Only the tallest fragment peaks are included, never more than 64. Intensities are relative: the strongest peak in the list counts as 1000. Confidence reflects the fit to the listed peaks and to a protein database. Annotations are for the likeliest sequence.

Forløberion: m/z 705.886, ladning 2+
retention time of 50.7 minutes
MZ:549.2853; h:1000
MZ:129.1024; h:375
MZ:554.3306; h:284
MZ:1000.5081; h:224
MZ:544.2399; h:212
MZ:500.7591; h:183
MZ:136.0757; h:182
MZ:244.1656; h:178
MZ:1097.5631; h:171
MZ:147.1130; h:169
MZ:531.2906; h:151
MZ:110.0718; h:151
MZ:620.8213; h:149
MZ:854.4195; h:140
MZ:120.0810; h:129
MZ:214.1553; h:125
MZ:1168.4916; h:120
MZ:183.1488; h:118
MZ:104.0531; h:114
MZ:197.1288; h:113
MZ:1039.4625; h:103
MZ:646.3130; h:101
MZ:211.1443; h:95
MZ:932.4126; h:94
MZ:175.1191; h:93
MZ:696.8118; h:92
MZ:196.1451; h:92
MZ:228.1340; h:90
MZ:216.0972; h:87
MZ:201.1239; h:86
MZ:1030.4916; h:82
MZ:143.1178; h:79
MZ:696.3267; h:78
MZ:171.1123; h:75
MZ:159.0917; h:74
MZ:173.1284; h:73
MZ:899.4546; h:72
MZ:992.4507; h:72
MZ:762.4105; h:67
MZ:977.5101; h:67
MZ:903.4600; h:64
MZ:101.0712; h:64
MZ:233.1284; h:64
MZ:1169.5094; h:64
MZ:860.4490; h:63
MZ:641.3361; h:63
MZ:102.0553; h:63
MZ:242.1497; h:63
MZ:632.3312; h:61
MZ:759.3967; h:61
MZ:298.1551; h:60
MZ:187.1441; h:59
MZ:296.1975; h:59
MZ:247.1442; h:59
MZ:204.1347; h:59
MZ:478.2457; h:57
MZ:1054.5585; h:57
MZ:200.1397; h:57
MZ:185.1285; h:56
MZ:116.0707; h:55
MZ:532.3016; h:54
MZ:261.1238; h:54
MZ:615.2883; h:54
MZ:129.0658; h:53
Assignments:
147.1130 y(1)
244.1656 y(2)
554.3306 y(5)
903.4600 y(8)
1000.5081 y(9)
500.7591 y(9) 2+
1097.5631 y(10)
549.2853 y(10) 2+
201.1239 b(2)
129.1024 y(1)-H2O
296.1975 b(3)-H2O
173.1284 a(2)
544.2399 internal PPYAD
136.0757 immonium Y
Peptide call: ISLPPYADPVNPK
P(correct): 85%
Competing matches: ISIPPYADPVNPK 15%
These differ only by I and L, which have the same mass.
Modifications: none
Elemental formula: C66H103N15O19
Calculated monoisotopic mass: 1409.7555 Da
Precursor neutral mass: 1409.757 Da

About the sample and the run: The analysed material came from Maribacter sp. MAR_2009_72. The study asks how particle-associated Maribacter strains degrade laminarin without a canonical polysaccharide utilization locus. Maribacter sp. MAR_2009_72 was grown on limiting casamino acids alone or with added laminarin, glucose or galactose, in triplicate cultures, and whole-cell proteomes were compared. The sample: strain: MAR_2009_72 (DSM 29384); material: cells; medium: HaHa_100V with 0.3 g/L casamino acids; treatment: galactose; dose: 2 g/L; time: harvest at OD600 0.25. Proteins were subjected to digestion with trypsin. Instrument used: Q Exactive HF. Fragmentation used: HCD.